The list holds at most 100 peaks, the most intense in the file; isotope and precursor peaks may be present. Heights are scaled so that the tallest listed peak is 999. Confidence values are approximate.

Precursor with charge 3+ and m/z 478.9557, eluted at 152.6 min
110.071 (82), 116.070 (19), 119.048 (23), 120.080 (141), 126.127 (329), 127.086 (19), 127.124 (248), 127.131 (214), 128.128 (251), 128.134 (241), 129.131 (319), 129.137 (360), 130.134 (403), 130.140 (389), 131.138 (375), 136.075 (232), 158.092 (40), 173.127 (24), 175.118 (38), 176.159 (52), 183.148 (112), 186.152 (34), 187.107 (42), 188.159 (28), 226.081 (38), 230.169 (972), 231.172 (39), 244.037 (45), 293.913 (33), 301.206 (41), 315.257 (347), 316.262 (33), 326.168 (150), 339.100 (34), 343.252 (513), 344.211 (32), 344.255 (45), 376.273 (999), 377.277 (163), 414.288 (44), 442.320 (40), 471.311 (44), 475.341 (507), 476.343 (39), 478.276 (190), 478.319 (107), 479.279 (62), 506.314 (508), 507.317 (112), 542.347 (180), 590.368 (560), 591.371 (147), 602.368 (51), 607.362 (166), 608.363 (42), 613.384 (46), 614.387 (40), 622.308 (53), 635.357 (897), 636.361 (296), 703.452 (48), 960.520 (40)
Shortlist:
- (+229.16)-IYEPLDVK(+229.16) (confidence 0.99)
Theoretical neutral mass: 1433.8536 Da
Precursor error: -5.8 ppm
Observed mass: 1433.845 Da
Order not fixed by the main ion series: none
Fragment matches: 376.273 = y1, 230.169 = tag ion, 635.357 = b3, 590.368 = y3, 343.252 = b1, 506.314 = b2, 475.341 = y2, 130.134 = reporter ion, 130.140 = reporter ion, 131.138 = reporter ion, 129.137 = reporter ion, 315.257 = a1, 126.127 = reporter ion, 129.131 = reporter ion, 636.361 = b3+i, 128.128 = reporter ion, 127.124 = reporter ion, 128.134 = reporter ion, 136.075 = immonium Y, 127.131 = reporter ion, 607.362 = a3, 377.277 = y1+i, 326.168 = PLD internal, 591.371 = y3+i, 507.317 = b2+i, 703.452 = y4, 344.255 = b1+i, 608.363 = a3+i, 960.520 = b6, 476.343 = y2+i, 231.172 = tag ion+i, 316.262 = a1+i

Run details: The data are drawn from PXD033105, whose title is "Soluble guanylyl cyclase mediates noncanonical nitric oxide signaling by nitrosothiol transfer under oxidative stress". Species listed for the study: Mus musculus and Rattus norvegicus. Protease used: trypsin. Source instrument: Q Exactive HF.